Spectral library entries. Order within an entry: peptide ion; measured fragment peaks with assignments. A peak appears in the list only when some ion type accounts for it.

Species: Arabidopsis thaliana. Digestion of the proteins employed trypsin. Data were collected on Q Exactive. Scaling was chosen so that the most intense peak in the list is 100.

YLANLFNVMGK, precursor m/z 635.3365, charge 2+
147.113 9 y1
157.134 6 int LA-CO
185.127 9 int LA
186.087 12 int AN
204.135 16 y2
214.120 7 int NV
249.160 100 a2
277.155 38 b2
299.170 9 int LAN
335.176 23 y3
348.191 11 b3
361.187 8 int FNV
375.202 8 int NLF
417.212 7 y4-NH3
434.242 14 y4
548.286 12 y5
695.351 33 y6
808.436 15 y7
922.481 27 y8
993.523 77 y9
Confidence: near certain

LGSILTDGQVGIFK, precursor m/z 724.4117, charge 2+
147.113 12 y1
171.113 12 b2
173.129 56 int SI-CO
199.180 12 int IL-CO
201.123 25 int SI
215.139 10 int LT
227.175 9 int IL
240.134 37 b3-H2O
258.144 35 b3
294.181 18 y2
343.233 18 a4
353.219 17 b4-H2O
371.227 16 b4
464.288 21 y4
563.354 14 y5
748.431 30 y7
863.461 47 y8
964.506 100 y9
1077.592 72 y10
Confidence: near certain

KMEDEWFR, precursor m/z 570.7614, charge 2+
175.119 17 y1
260.143 5 b2
508.266 13 y3
562.247 20 prec-NH3^2+
637.312 24 y4
752.333 23 y5
881.374 78 y6
1012.419 100 y7
Confidence: near certain

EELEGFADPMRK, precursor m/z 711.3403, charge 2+
147.113 4 y1
213.086 5 int DP
215.139 8 int EL-CO
231.096 14 a2
241.082 12 b2-H2O
243.134 12 int EL
259.092 39 b2
300.156 8 int LEG
303.213 3 y2
354.164 14 b3-H2O
372.177 9 b3
385.201 4 int PMR
461.236 6 y8^2+
483.207 4 b4-H2O
501.217 3 b4
514.280 5 y4-NH3
525.755 8 y9^2+
531.307 100 y4
540.229 5 b5-H2O
558.243 3 b5
582.296 19 y10^2+
646.334 16 y5
687.299 3 b6-H2O
702.338 20 prec-H2O^2+
717.373 28 y6
864.438 17 y7
891.366 3 b8
904.437 3 y8-NH3
921.460 67 y8
1032.496 8 y9-H2O
1050.502 42 y9
1163.592 17 y10
Confidence: near certain

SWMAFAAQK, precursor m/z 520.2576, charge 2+
147.113 9 y1
159.092 11 immonium W
219.113 8 int AF
246.124 79 a2
257.162 6 y2-H2O
258.146 16 y2-NH3
274.119 75 b2
275.172 11 y2
290.149 14 int AFA
346.208 20 y3
350.154 13 int MAF
361.189 9 int AFAA
405.158 6 b3
417.248 19 y4
421.191 4 int MAFA
564.312 31 y5
635.352 53 y6
766.394 100 y7
Confidence: very likely